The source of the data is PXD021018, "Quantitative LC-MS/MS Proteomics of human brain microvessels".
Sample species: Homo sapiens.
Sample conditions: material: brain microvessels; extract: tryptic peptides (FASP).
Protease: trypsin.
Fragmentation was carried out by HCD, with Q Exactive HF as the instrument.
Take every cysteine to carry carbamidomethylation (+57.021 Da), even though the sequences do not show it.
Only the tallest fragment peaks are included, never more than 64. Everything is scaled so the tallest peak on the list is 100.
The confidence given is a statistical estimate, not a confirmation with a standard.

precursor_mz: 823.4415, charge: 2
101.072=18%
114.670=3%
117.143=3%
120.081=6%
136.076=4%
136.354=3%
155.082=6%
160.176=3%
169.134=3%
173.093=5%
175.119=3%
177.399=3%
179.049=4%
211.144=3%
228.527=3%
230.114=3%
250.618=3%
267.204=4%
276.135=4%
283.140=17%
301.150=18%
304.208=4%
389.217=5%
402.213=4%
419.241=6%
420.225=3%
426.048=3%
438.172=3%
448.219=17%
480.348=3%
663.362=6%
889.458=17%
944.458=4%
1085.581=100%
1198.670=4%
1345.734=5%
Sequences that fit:
* ATQFLPVPELMPFR (prob. 0.99)
PTMs: none | Calculated monoisotopic mass: 1644.8698 Da | Intensity explained: 83% | Bond coverage: 8 of 13 | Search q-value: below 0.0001 | Protein: DNA-dependent protein kinase catalytic subunit (PRKDC, P78527) | Residues: 3949-3962 | Organism: Homo sapiens
Interpreted peaks: 175.119 (y1) | 419.241 (y3) | 663.362 (y5) | 889.458 (y7) | 1085.581 (y9) | 1198.670 (y10) | 1345.734 (y11) | 173.093 (b2) | 301.150 (b3) | 448.219 (b4) | 402.213 (y3-NH3) | 155.082 (b2-H2O) | 283.140 (b3-H2O) | 420.225 (a4) | 211.144 (int. LP) | 230.114 (int. TQ) | 276.135 (int. QF) | 389.217 (int. QFL) | 101.072 (immonium Q) | 120.081 (immonium F)